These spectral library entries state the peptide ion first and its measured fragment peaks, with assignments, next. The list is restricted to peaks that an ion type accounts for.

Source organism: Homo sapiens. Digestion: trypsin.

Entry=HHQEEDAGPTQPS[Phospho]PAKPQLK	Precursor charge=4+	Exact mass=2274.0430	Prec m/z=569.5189
    m/z (Th)        Abund   Annotation
     275.131           23          b_2
     379.644           24    b_6-H2O^2
     388.650          100        b_6^2
     403.182           19          b_3
     415.163           21    b_7-H2O^2
     468.973           22       y_17^4
     474.293           23  y_9-H3PO4^2
     485.309           27          y_4
     523.285           25        y_9^2
     532.224           20          b_4
     551.740           22       b_10^2
     578.799           16   y_10-NH3^2
     596.373           16      y_5-NH3
     606.762           23   b_11-H2O^2
     637.362           46 y_12-H3PO4^2
     644.254           29      b_5-NH3
     686.356           43       y_12^2
     714.864           38       y_13^2
     758.901           29 y_15-H3PO4^2
     776.308           36          b_6
     781.489           26          y_7
     904.346           29          b_8
     947.562           18    y_9-H3PO4
Confidence: almost certain, 99%